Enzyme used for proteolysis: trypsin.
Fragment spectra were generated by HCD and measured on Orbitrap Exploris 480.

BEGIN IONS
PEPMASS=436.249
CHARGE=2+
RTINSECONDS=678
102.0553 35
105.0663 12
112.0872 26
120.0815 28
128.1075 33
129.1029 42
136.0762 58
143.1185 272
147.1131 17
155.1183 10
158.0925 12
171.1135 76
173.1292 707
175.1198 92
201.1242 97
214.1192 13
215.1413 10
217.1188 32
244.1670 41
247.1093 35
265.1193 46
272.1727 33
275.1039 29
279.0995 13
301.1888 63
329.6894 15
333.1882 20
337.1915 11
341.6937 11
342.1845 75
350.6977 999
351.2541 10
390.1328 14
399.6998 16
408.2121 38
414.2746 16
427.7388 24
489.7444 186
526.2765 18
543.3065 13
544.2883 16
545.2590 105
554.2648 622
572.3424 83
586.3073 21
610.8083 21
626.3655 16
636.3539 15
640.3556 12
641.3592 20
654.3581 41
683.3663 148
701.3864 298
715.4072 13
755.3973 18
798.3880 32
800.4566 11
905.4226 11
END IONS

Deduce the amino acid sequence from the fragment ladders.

Precursor m/z 436.249, charge 2+, neutral mass 870.483 Da.

y series from the C-terminal end, starting value H2O + H+ (19.018):
y1 147.1131: +128.0953 = K
y2 244.1670: +97.0539 = P
y3 301.1888: +57.0218 = G
y4 414.2746: +113.0858 = L/I
y6 572.3424: +158.0678 = possibly A + S, or G + T
y7 701.3864: +129.0440 = E
y8 800.4566: +99.0702 = V
The gap from the last y ion to the whole peptide (MH+) is 71.03, which corresponds to A

What the steps support is AVE[158.0678]LGPK; they leave the rest open. Any L could be I.

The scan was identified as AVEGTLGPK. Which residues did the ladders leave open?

158.0678 Da is GT, whose residues add up to 158.069.
The whole peptide comes to 870.481 Da, against 870.483 measured.

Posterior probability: 0.99
Identified fragments:
* 701.3864 = y7
* 143.1185 = a2
* 572.3424 = y6
* 171.1135 = b2
* 301.1888 = y3
* 129.1029 = y1-H2O
* 244.1670 = y2
* 102.0553 = imm E
* 427.7388 = precursor-NH3^2
* 147.1131 = y1
* 414.2746 = y4
* 800.4566 = y8